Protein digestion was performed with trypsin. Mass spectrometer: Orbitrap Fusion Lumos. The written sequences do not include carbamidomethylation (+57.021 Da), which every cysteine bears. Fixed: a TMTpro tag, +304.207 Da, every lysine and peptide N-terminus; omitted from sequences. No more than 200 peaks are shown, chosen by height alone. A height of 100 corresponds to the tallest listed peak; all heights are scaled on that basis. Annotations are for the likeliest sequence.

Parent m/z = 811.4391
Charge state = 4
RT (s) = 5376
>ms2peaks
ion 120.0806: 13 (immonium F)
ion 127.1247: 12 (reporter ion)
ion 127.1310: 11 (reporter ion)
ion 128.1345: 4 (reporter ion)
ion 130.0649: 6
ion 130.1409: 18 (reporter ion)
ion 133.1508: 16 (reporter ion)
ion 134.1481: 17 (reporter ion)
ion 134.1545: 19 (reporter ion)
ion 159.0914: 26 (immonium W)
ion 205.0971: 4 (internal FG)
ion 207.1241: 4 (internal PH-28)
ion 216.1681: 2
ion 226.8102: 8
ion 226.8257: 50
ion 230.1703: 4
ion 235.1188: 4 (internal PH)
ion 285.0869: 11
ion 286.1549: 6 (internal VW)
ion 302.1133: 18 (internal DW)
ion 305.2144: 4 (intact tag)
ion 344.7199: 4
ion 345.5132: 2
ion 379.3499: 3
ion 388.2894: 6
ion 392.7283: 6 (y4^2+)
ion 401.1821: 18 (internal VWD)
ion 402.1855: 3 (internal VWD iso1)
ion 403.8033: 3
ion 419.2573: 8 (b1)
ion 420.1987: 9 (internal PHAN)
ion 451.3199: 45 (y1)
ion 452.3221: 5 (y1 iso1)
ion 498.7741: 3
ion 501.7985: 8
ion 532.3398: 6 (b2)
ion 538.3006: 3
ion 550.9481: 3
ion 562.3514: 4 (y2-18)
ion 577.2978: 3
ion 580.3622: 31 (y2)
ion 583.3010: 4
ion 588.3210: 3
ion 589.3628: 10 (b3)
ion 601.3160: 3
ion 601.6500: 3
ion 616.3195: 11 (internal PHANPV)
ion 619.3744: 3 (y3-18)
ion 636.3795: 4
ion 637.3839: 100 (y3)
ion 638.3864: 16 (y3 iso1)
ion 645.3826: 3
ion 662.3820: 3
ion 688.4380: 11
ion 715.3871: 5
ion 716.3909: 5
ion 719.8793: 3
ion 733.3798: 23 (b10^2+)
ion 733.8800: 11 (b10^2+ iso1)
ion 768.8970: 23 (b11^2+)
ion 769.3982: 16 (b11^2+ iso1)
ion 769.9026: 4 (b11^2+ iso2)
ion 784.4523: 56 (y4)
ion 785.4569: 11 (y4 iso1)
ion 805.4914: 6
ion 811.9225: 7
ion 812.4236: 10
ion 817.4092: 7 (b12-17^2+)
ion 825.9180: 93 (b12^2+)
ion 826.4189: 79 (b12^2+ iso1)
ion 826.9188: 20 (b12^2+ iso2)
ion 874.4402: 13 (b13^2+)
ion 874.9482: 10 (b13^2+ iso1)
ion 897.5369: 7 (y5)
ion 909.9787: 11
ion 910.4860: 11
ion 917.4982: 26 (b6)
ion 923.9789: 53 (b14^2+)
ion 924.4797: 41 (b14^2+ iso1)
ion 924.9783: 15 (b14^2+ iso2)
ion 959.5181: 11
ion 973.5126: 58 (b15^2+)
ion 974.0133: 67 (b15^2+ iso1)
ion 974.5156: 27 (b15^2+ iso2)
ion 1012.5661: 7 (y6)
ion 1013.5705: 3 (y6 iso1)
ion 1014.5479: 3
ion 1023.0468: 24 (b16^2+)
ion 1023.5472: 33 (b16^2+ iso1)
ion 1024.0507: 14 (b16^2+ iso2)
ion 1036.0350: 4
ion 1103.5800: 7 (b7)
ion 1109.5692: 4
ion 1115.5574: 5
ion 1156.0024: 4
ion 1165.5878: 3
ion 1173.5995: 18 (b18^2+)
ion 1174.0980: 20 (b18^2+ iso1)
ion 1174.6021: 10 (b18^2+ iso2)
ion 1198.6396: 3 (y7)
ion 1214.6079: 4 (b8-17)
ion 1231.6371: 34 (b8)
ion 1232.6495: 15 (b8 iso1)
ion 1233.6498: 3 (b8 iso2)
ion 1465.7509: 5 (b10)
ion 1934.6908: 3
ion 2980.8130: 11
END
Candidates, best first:
1) NIGVNDWQPHANPVVVWDIFGEK - firm, 99%
Monoisotopic mass: 3241.7170 Da
Error: +3.2 ppm
Matched intensity: 83%
Backbone bonds with an ion: 19 of 22
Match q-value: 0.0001
Observed mass: 3241.727 Da